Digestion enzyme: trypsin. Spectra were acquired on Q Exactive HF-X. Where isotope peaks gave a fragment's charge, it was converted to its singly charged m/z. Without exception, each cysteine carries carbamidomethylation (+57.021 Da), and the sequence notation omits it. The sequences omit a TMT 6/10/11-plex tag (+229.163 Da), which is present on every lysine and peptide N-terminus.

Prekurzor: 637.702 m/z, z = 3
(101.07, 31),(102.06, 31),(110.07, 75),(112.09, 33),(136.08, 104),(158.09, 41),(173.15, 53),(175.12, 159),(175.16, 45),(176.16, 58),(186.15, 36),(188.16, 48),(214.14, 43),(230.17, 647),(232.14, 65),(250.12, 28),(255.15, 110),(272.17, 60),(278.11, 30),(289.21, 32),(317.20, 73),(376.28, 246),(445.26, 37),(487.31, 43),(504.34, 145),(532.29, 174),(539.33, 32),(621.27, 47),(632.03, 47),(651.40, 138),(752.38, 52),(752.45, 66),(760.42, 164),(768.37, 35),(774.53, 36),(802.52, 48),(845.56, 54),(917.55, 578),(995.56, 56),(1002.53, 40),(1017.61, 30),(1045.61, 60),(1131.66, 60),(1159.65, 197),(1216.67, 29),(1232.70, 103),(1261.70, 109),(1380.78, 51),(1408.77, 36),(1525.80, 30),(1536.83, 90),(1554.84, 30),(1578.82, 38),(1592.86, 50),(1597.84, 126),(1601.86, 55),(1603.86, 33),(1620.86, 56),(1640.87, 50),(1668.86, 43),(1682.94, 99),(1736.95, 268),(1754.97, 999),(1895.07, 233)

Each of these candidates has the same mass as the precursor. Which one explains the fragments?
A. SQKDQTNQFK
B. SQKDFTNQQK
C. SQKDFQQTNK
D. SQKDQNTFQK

D
Totals of matched b and y ions: 7 for A, 6 for B, 5 for C and 10 for D.

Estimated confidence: 99%
Matched peaks: y1 376.28 | y2 504.34 | y3 651.40 | y4 752.45 | b1 317.20 | b2 445.26 | b3 802.52 | b4 917.55 | b5 1045.61 | b6 1159.65 | y2-NH3 487.31 | a1 289.21 | a3 774.53 | a5 1017.61 | a6 1131.66 | precursor-NH3+++ 632.03 | immonium Q 101.07 | cleaved tag 230.17